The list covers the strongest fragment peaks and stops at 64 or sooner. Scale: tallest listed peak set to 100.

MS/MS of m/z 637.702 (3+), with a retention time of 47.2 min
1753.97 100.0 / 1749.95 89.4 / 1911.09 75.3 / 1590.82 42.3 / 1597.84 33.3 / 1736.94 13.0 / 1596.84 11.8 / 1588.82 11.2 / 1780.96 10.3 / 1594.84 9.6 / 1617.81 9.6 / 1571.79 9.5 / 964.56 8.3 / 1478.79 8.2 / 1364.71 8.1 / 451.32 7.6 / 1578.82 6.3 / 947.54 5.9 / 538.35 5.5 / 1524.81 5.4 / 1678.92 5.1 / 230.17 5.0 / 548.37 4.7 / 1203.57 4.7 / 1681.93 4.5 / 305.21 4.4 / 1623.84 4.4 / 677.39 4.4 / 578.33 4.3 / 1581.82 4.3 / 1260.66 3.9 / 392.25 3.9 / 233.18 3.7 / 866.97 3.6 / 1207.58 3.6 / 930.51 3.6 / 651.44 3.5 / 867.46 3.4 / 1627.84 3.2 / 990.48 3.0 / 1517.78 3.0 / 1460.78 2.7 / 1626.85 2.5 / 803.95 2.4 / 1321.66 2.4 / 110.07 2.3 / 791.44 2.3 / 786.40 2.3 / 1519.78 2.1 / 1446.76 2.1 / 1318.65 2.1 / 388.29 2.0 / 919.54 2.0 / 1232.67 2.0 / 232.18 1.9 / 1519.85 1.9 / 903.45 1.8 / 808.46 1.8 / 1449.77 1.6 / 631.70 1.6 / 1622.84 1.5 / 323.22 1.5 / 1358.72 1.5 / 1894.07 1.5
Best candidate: (tmtpro)-SWVNRPSELSK(tmtpro) (90%)
PTMs: a TMTpro tag on the N-terminus and a TMTpro tag on K11
Chemical formula: C73[13C]14H141N19[15N]4O24
Monoisotopic mass: 1910.0871 Da
Share of listed intensity explained: 24%
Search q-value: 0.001
Species: Rattus norvegicus
Observed mass: 1910.084 Da
Specificity: one end was not made by the enzyme
Residues whose order the peaks leave open: P6-E8
Peak assignments:
y1 451.32
y2 538.35
y3 651.44
y6 964.56
y10 1519.85
b1 392.25
b2 578.33
b3 677.39
b4 791.44
b5 947.54
b8 1260.66
b10 1460.78
b5-NH3 930.51
a5 919.54
a8 1232.67
prec-H2O+++ 631.70
prec 1911.09
tag ion 305.21

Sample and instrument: In terms of species, the sample is from Rattus norvegicus. Conditions of this sample: material: hippocampus; time: aged (70 weeks old at start); tmt mix: ethanol gavage and water gavage rats; fraction: 11. Enzyme: trypsin. The instrument in this experiment was Q Exactive HF.